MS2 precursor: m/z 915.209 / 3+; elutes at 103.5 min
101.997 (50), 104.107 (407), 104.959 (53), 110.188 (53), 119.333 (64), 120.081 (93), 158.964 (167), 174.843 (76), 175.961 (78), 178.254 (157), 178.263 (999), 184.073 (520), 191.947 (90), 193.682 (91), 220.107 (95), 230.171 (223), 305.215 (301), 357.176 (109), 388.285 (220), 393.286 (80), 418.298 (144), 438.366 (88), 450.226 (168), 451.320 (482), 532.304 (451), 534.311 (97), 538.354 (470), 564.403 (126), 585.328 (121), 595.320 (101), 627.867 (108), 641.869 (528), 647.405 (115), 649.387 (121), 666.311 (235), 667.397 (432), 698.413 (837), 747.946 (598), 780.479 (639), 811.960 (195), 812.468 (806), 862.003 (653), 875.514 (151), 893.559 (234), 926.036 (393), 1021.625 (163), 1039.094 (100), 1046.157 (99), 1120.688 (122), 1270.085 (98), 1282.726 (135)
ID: [TMTpro]-MDDK[TMTpro]ALLVEVQLLESK[TMTpro]
Confidence: near certain, 99%
Matched intensity: 57%
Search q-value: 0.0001
From protein: 26S proteasome non-ATPase regulatory subunit 11 (Psmd11, Q8BG32)
Position in protein: 160-175
Protein's organism: Mus musculus
Measured neutral mass: 2742.605 Da
Residues whose order the peaks leave open: M1-D3, K4-A5
Annotation: 305.22: cleaved tag, 357.18: int(EVQ), 451.32: y1, 538.35: y2, 585.33: b5(2+), 641.87: b6(2+), 649.39: y3-18, 666.31: b3, 667.40: y3, 698.41: b7(2+), 747.95: b8(2+), 780.48: y4, 812.47: b9(2+), 862.00: b10(2+), 893.56: y5, 926.04: b11(2+), 1021.63: y6, 1120.69: y7, 1282.73: b6

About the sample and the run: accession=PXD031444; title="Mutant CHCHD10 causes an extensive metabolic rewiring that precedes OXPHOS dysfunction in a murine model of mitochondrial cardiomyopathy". Material from Mus musculus was analysed. Experimental condition: material: heart. Peptides were produced with trypsin as the protease. Instrument used: Orbitrap Fusion Lumos. Fragmentation used: HCD.